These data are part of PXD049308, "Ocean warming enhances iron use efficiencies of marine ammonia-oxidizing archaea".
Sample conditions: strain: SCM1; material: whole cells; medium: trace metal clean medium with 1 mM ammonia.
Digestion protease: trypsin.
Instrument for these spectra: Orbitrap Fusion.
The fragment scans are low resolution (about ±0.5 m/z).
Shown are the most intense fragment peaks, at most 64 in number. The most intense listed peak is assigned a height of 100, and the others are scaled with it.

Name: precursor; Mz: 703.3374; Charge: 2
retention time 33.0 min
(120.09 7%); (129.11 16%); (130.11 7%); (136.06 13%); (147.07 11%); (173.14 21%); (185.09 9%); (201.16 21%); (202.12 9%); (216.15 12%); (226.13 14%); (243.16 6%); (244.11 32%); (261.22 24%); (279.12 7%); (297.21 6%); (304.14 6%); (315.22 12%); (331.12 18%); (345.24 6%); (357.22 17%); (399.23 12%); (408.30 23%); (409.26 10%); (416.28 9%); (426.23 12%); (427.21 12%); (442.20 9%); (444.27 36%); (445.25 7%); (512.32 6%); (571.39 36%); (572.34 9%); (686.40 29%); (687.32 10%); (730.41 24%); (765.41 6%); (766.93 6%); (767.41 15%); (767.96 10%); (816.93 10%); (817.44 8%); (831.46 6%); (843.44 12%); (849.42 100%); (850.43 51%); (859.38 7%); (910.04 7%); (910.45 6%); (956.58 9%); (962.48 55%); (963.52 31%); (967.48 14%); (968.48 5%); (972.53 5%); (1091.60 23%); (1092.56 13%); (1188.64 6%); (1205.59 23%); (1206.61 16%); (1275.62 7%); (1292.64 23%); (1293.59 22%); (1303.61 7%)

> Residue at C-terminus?
Lysine [K].

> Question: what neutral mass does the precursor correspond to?
The m/z less the proton mass (1.00728), all multiplied by 2, is 1404.660 Da.

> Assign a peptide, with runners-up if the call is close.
{"LSNEIYDYFNK": "99%"}

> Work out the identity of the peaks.
849.42 y6+
962.48 y7+
850.43 y6+ M+1
571.39 y4+
444.27 b4+
244.11 y2-NH3+
963.52 y7+ M+1
686.40 y5+
261.22 y2+
408.30 y3+
1205.59 y9+
1292.64 y10+
1091.60 y8+
1293.59 y10+ M+1
201.16 b2+
173.14 a2+
1206.61 y9+ M+1
129.11 y1-H2O+
1092.56 y8+ M+1
136.06 immonium Y
426.23 b4-H2O+
315.22 b3+
147.07 y1+
687.32 y5+ M+1
416.28 a4+
572.34 y4+ M+1
817.44 b7-H2O+
445.25 b4+ M+1
120.09 immonium F
1275.62 y10-NH3+
1188.64 y9-NH3+
297.21 b3-H2O+
243.16 y2-H2O+
831.46 y6-H2O+